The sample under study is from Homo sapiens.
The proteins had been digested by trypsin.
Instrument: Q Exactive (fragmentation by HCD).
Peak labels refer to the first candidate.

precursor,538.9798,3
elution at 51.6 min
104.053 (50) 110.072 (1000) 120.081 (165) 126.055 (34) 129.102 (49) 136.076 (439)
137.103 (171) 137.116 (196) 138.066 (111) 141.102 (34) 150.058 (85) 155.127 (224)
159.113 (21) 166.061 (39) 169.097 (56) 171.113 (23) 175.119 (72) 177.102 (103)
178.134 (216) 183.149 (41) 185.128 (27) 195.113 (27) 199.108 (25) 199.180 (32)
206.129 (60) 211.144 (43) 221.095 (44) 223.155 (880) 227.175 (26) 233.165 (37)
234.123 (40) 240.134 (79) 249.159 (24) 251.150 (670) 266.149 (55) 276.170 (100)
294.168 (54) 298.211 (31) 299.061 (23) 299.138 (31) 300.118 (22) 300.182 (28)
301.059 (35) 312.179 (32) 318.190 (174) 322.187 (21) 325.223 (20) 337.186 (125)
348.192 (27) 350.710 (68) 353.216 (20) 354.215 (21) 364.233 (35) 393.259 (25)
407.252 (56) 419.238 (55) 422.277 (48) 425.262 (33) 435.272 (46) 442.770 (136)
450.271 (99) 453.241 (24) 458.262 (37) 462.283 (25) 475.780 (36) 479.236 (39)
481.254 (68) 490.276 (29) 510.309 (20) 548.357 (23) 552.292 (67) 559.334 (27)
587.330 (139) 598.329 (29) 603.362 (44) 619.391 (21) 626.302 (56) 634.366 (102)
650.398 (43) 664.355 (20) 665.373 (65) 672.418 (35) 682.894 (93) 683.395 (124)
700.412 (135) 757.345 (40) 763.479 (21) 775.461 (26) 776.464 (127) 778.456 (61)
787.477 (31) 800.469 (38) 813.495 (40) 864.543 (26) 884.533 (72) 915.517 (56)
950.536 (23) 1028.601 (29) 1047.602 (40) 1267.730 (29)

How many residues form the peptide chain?
Residue count: 14.

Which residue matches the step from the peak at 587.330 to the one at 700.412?
Delta = 113.082; match: leucine or isoleucine (L/I) (residue mass 113.084).

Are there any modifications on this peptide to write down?
The answer is yes: a heavy SILAC label on K14.

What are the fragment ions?
immonium H	110.072
immonium Y	136.076
y(1)-H2O	137.116
internal-PA-CO	141.102
y(1)	155.127
internal-PA	169.097
internal-LP-CO	183.149
internal-AL	185.128
internal-PP	195.113
internal-LI-CO	199.180
internal-LP	211.144
a(2)	223.155
internal-LI	227.175
internal-PAA	240.134
b(2)	251.150
internal-PPA	266.149
b(6)++	294.168
internal-LIA	298.211
y(2)	318.190
internal-ALH	322.187
internal-PPAA	337.186
internal-IAY	348.192
b(7)++	350.710
internal-PAAL	353.216
internal-LHL	364.233
b(8)++	419.238
internal-ALHL	435.272
internal-PPAAL	450.271
y(7)++	458.262
b(9)++	475.780
y(3)	481.254
internal-PAALH	490.276
y(4)	552.292
a(6)	559.334
b(6)	587.330
internal-PAALHL	603.362
y(11)++	634.366
y(5)	665.373
a(7)	672.418
y(12)++	682.894
y(12)++ M+1	683.395
b(7)	700.412
y(6)	778.456
y(7)	915.517
y(8)	1028.601
y(11)	1267.730

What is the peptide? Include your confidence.
#1 HLPPAALHLIAYYK(+8.01) [0.99]

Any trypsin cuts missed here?
None were missed.

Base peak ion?
mz=110.072; ion=immonium H; description=the immonium ion of histidine